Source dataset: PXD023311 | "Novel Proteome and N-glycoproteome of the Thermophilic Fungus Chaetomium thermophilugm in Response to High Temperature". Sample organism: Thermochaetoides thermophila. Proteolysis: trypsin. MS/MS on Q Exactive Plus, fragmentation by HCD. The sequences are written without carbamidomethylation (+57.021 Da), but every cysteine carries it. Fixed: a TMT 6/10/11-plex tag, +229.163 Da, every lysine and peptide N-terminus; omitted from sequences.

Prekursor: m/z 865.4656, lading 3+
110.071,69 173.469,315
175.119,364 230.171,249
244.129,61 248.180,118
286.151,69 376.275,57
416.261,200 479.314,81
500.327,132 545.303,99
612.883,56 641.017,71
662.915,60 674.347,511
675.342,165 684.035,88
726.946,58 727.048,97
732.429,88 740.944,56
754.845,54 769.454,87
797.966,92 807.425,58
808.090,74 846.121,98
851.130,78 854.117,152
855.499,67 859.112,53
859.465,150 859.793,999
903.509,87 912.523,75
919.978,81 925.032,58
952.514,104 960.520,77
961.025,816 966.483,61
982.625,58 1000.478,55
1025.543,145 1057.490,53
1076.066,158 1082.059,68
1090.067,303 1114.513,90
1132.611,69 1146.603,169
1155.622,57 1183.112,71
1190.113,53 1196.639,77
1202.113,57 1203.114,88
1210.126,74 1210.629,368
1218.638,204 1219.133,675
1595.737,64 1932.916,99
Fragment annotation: 175.12: y1; 416.26: y3; 545.30: y4; 674.35: y5; 1000.48: y8; 1057.49: y9; 1114.51: y10; 1595.74: y14; 500.33: b4(2+); 612.88: b6(2+); 740.94: b8(2+); 769.45: b9(2+); 797.97: b10(2+); 903.51: b12(2+); 961.03: b13(2+); 1025.54: b14(2+); 1090.07: b15(2+); 1146.60: b16(2+); 1210.63: b17(2+); 286.15: y2-NH3; 982.63: b4-NH3; 732.43: b8-NH3(2+); 952.51: b13-NH3(2+); 1202.11: b17-NH3(2+); 859.47: precursor-H2O(3+); 859.79: precursor-NH3(3+); 230.17: cleaved tag
Ranked matches:
  KQQRPQQQGGPNDEELQR (confidence 99%)
Mods: only the fixed ones; Error: +0.9 ppm; Bonds covered: 11 of 17; Organism: Chaetomium thermophilum; Order not shown by the fragments: K1-R4, P5-Q6, P11-N12